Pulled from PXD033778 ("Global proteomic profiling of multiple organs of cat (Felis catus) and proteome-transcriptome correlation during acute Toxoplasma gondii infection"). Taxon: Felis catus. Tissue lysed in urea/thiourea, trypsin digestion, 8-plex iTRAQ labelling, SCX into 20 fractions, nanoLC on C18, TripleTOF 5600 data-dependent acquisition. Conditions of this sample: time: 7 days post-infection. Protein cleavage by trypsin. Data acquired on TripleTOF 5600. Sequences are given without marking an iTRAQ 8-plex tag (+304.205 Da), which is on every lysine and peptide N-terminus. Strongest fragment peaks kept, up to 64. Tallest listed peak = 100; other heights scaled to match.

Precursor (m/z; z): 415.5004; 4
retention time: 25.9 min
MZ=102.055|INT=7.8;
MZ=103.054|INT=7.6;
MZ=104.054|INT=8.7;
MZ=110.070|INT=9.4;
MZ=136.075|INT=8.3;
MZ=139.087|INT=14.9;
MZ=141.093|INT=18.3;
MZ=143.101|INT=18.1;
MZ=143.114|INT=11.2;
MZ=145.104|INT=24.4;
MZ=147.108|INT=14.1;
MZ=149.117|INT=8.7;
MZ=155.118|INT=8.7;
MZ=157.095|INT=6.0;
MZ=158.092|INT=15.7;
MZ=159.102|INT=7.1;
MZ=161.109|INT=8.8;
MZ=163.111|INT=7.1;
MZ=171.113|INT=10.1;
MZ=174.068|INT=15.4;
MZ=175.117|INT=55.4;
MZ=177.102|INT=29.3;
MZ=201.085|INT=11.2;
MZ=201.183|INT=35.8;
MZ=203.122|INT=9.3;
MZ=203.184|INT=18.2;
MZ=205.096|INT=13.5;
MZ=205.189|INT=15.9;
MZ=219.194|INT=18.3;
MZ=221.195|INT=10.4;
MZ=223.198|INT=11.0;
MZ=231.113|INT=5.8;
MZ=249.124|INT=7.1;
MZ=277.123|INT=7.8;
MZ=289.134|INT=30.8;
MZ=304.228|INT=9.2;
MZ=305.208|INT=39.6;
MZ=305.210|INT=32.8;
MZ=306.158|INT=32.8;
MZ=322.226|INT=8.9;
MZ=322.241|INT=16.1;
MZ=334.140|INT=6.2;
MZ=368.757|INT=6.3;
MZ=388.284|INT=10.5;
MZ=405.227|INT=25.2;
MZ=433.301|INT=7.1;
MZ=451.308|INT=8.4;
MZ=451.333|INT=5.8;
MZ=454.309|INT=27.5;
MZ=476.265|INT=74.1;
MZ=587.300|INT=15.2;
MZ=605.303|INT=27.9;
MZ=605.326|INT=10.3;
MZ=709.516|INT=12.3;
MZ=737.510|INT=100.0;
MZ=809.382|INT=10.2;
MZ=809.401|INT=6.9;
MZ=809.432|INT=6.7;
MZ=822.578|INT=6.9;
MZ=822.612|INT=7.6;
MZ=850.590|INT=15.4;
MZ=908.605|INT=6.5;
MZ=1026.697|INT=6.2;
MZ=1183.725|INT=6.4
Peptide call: KIGFEAVMR (firm, 99%)
Modified residues: only the fixed ones | Molecular formula: C61[13C]14H127N19[15N]2O18S | Mass error: -4.5 ppm | Intensity explained: 56% | Residues the ladder does not order: none
Peak annotations:
mz,ion
175.117,y1+
306.158,y2+
405.227,y3+
476.265,y4+
605.303,y5+
809.401,y7+
737.510,b1+
850.590,b2+
454.309,b3++
1183.725,b5+
158.092,y1-NH3+
289.134,y2-NH3+
587.300,y5-H2O+
709.516,a1+
822.612,a2+
171.113,int(IG)
177.102,int(GF-CO)
201.085,int(EA)
203.122,int(VM-CO)
205.096,int(GF)
231.113,int(VM)
334.140,int(GFE)
102.055,imm. E
104.054,imm. M
305.210,whole tag